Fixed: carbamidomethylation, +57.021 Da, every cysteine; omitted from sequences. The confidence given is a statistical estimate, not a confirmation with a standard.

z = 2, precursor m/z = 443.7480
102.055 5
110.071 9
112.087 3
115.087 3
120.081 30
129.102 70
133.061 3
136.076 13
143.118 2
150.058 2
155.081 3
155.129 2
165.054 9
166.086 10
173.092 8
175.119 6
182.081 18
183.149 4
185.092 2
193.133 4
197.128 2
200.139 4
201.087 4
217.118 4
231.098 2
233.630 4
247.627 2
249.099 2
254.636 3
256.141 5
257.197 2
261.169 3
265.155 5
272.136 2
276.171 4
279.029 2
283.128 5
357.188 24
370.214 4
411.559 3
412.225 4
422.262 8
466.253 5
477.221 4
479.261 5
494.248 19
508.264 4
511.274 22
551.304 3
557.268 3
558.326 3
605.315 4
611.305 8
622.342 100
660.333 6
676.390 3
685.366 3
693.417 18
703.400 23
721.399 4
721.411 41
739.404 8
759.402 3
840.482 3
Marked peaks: 166.086 y1 +F; 265.155 y2 +V; 201.087 b2 +AE; 357.188 b3 +R; 494.248 b4 +H; 247.627 b4^2; 622.342 b5 +K; 721.411 b6 +V; 477.221 b4-17; 605.315 b5-17; 703.400 b6-18; 173.092 a2; 466.253 a4; 693.417 a6; 422.262 int(RHK); 551.304 int(ERHK); 102.055 imm. E; 110.071 imm. H; 112.087 imm. R-17; 120.081 imm. F
ID: AERHKVF
Match probability: 0.95
Molecular formula: C40H63N13O10
Mass error: -0.7 ppm
Intensity explained: 54%
Cleavages seen: 5 of 6
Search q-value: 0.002
Protein match: Inositol-3-phosphate synthase (inos-1, G5ED01)
Taxon: Caenorhabditis elegans

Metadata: The biological source of the sample is Caenorhabditis elegans. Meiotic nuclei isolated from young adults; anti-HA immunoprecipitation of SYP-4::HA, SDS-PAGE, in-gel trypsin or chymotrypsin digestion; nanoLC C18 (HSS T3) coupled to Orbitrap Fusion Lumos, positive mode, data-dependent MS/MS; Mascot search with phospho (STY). Conditions of this sample: strain: syp-4::ha(ie29); gfp::cosa-1(meIs8); genotype: HA-tagged SYP-4, GFP-tagged COSA-1; material: meiotic nuclei from germline; time: young adult (48 hours after L1); medium: peptone-enriched nematode growth medium with E. coli OP50; treatment: bait: anti-HA antibody (SYP-4::HA); extract: anti-HA immunoprecipitation, in-gel digestion. Proteolytic enzyme: chymotrypsin.